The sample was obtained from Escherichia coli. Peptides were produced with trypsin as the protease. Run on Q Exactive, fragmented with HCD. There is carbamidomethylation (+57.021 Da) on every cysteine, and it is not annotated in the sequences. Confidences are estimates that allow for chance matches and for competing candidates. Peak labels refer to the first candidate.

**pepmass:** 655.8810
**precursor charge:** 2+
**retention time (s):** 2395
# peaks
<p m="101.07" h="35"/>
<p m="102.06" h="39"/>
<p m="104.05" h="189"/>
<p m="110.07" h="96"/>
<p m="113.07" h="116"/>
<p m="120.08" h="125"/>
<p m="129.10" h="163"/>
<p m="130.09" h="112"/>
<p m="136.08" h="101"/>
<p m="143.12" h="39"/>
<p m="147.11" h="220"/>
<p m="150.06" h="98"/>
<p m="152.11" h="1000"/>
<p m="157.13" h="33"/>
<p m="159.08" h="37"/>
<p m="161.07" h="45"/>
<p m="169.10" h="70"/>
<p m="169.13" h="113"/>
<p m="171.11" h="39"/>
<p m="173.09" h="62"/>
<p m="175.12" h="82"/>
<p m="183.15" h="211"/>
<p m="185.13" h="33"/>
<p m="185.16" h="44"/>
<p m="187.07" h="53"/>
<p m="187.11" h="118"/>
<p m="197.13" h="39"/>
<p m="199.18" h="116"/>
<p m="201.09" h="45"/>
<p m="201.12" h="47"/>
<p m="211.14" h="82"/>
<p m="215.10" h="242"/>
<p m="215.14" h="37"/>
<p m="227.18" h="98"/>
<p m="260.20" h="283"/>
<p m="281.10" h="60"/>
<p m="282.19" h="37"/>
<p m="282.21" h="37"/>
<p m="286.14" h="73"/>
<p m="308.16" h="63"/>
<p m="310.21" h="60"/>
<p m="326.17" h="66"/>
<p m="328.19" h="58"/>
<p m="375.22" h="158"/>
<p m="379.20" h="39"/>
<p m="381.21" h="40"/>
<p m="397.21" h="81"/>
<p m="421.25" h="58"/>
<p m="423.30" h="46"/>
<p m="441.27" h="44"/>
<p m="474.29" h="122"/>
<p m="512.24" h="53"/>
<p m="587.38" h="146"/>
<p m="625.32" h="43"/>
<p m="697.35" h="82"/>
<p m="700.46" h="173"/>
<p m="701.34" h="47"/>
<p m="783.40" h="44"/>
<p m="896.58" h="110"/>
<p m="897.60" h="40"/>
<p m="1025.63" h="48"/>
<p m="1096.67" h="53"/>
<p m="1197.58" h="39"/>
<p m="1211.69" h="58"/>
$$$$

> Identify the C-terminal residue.
Lysine (K)

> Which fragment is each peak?
y1: 147.11
y2: 260.20
y3: 375.22
y4: 474.29
y5: 587.38
y6: 700.46
y7: 896.58
y8: 1025.63
y9: 1096.67
y10: 1211.69
b2: 215.10
b3: 286.14
y1-H2O: 129.10
y1-NH3: 130.09
a2: 187.11
int. LVD: 328.19
int. AEK(cr)-H2O: 379.20
int. AEK(cr): 397.21
int. K(cr)LL: 423.30
int. LLVD: 441.27
int. DAEK(cr): 512.24
imm. E: 102.06

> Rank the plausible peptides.
VDAEK(cr)LLVDLK, probability 99%

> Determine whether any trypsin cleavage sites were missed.
No missed sites.

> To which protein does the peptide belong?
Periplasmic chaperone PpiD (ppiD, P0ADY1), residues 501 to 511.